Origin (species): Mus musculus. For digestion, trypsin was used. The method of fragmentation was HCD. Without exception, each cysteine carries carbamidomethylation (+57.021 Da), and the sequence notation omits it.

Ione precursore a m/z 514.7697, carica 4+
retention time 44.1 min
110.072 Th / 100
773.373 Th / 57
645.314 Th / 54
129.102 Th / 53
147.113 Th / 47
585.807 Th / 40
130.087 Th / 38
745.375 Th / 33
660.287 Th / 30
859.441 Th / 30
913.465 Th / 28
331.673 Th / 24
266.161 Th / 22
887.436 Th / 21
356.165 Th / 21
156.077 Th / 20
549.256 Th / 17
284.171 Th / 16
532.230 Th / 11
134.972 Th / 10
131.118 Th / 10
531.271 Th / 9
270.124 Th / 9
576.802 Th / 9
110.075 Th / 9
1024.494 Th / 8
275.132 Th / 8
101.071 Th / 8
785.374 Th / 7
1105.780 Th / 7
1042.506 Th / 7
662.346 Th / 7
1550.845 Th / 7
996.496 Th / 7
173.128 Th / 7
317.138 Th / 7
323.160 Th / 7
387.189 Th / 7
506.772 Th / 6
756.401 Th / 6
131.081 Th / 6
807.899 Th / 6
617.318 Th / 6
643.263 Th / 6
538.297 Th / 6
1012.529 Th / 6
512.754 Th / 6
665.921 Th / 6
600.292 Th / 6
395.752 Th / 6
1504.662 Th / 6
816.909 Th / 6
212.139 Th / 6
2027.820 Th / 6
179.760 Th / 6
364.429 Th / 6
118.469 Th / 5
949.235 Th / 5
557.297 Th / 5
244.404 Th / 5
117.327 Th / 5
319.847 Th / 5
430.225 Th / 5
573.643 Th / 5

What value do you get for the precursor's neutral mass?
First m/z − 1.00728, then × 4: 2055.050 Da.

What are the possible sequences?
1. LCRTNQIGTVNDRLMHK	high

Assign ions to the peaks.
147.11 -> y1; 284.17 -> y2; 913.47 -> y7; 1012.53 -> y8; 506.77 -> y8²⁺; 557.30 -> y9²⁺; 585.81 -> y10²⁺; 430.23 -> b3; 531.27 -> b4; 645.31 -> b5; 323.16 -> b5²⁺; 773.37 -> b6; 387.19 -> b6²⁺; 129.10 -> y1-H2O; 130.09 -> y1-NH3; 266.16 -> y2-H2O; 576.80 -> y10-H2O²⁺; 617.32 -> a5; 745.38 -> a6; 317.14 -> int(CR); 532.23 -> int(CRTN); 101.07 -> Q immonium; 110.07 -> H immonium

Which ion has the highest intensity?
The signal at m/z 110.072 corresponds to H immonium, namely the immonium ion of histidine.

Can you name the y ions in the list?
y1, y2, y7, y8, y9 and y10.

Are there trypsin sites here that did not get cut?
2, namely after R3 and R13.